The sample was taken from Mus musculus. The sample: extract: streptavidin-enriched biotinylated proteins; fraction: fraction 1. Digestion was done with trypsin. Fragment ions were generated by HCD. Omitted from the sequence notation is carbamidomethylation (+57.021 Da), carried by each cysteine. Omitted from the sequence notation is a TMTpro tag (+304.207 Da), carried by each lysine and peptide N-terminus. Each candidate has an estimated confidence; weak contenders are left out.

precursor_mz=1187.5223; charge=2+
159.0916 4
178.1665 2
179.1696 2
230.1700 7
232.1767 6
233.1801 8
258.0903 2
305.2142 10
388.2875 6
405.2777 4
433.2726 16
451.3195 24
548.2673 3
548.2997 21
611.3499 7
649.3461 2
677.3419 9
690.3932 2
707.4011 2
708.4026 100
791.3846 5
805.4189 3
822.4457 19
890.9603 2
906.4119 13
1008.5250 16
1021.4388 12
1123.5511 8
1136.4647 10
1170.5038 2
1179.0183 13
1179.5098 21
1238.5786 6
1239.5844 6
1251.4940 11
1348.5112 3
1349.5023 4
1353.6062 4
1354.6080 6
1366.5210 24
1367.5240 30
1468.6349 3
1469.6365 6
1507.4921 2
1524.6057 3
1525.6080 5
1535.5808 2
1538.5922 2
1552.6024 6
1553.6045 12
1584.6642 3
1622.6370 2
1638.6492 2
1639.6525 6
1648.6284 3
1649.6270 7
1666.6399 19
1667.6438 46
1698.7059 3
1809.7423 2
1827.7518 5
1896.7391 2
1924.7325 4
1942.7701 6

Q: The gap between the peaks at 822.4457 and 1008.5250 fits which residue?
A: Difference 186.0793, in line with tryptophan (W) (residue mass 186.0793).

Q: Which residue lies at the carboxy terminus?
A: Lysine, symbol K.

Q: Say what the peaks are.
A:
mz,ion
159.0916,imm W
258.0903,internal-PC
305.2142,tag ion
405.2777,a1
433.2726,b1
451.3195,y1
548.2997,b2
611.3499,y2
649.3461,a3
677.3419,b3
690.3932,y3-H2O
708.4026,y3
791.3846,b4
805.4189,y4-NH3
822.4457,y4
906.4119,b5
1008.5250,y5
1021.4388,b6
1123.5511,y6
1136.4647,b7
1179.0183,prec-NH3^2+
1179.5098,prec-NH3^2+ M+1
1238.5786,y7
1239.5844,y7 M+1
1251.4940,b8
1348.5112,b9-H2O
1349.5023,b9-NH3
1353.6062,y8
1354.6080,y8 M+1
1366.5210,b9
1367.5240,b9 M+1
1468.6349,y9
1469.6365,y9 M+1
1524.6057,a10
1535.5808,b10-NH3
1552.6024,b10
1638.6492,a11
1648.6284,b11-H2O
1649.6270,b11-NH3
1666.6399,b11
1924.7325,y13-NH3

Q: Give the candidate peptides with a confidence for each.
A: QDENDDDDDWNPCK
Estimated probability: 0.99

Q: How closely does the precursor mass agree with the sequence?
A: The calculated m/z comes out at 1187.5229, for an error of -0.5 ppm.